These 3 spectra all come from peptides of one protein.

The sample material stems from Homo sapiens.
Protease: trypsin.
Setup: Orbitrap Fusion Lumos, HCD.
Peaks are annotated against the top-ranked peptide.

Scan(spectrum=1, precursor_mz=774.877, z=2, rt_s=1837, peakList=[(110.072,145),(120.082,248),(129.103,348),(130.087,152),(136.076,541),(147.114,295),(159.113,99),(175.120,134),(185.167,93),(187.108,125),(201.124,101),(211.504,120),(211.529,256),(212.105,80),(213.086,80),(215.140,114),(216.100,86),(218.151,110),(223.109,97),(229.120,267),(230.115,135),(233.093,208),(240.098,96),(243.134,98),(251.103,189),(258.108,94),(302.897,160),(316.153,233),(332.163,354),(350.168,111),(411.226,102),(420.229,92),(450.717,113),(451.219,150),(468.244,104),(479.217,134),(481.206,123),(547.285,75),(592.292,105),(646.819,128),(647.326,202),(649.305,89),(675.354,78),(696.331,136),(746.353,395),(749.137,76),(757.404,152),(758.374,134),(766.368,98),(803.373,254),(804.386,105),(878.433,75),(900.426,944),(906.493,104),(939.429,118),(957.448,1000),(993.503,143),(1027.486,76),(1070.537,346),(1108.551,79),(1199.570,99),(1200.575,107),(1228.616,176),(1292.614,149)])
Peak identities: y11 = 957.448; y10 = 900.426; imm(Y) = 136.076; y8 = 746.353; b3-H2O = 332.163; y1-H2O = 129.103; y12 = 1070.537; y1 = 147.114; int VE = 229.120; y9 = 803.373; int SVE = 316.153; b2-H2O = 233.093; b2 = 251.103; y1-NH3 = 130.087; a4 = 451.219; b4 = 479.217; int SV = 187.108; int PGPGGD = 481.206; y11-H2O = 939.429; int EL-CO = 215.140; y10++ = 450.717; b3 = 350.168; y2 = 218.151; y13 isotope = 1200.575; y2-NH3 = 201.124; y13 = 1199.570; int SV-CO = 159.113; int EL = 243.134; precursor-NH3++ = 766.368; a2 = 223.109; y4 = 420.229; y7 = 649.305; int GPG = 212.105
Sequence: YSVELGPGPGGDMAAK
Certainty: 99%

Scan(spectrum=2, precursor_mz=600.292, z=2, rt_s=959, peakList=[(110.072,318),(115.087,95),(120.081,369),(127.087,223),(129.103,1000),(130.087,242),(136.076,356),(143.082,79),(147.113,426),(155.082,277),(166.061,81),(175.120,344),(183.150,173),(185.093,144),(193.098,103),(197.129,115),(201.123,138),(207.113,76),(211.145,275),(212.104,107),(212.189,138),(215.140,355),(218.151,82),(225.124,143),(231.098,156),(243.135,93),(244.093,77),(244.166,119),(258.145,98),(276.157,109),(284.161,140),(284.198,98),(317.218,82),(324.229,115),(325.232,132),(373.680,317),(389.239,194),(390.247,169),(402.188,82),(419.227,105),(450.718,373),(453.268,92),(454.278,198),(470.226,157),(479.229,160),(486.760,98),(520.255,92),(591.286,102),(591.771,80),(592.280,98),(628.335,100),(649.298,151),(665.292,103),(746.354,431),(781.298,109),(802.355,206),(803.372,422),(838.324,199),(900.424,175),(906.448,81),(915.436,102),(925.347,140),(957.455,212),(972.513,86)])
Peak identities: y1-H2O = 129.103; y8 = 746.354; y1 = 147.113; y9 = 803.372; y10++ = 450.718; a2 = 215.140; y8++ = 373.680; y1-NH3 = 130.087; y11 = 957.455; y10 = 900.424; y11++ = 479.229; y11-H2O++ = 470.226; y7 = 649.298; b2-H2O = 225.124; y2-NH3 = 201.123; int GPG = 212.104; precursor-H2O++ = 591.286; y6 = 592.280; b2 = 243.135; y2 = 218.151; y9++ = 402.188
Sequence: ELGPGPGGDMAAK
Certainty: 99%

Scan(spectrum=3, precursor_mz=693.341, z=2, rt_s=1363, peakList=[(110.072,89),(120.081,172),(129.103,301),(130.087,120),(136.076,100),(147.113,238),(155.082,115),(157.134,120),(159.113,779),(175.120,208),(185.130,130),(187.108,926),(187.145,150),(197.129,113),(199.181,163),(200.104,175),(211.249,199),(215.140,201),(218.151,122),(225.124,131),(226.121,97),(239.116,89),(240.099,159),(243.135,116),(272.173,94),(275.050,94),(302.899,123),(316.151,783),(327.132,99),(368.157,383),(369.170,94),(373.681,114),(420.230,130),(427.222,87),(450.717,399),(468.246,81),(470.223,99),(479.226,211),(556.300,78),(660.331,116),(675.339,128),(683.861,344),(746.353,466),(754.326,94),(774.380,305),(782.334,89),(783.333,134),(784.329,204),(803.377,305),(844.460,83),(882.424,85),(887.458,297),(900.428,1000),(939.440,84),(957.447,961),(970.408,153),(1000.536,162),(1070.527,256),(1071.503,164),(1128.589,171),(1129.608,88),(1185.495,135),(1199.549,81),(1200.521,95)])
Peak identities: y10 = 900.428; y11 = 957.447; b2 = 187.108; b3 = 316.151; a2 = 159.113; y8 = 746.353; y10++ = 450.717; y9 = 803.377; y1-H2O = 129.103; y12 = 1070.527; y1 = 147.113; y11++ = 479.226; int EL-CO = 215.140; int EL-H2O = 225.124; y4 = 420.230; y2 = 218.151; y1-NH3 = 130.087; int EL = 243.135; int GP = 155.082; y8++ = 373.681; y11-H2O++ = 470.223; int PGGD = 327.132; y10-H2O = 882.424; y11-H2O = 939.440; b5-H2O = 468.246
Sequence: SVELGPGPGGDMAAK
Certainty: 99%

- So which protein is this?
  Potassium-transporting ATPase alpha chain 1 (ATP4A, P20648).

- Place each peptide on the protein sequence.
  YSVELGPGPGGDMAAK (10-25), SVELGPGPGGDMAAK (11-25), ELGPGPGGDMAAK (13-25).

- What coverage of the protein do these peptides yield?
  Together they cover 16 out of 1035 residues (2%).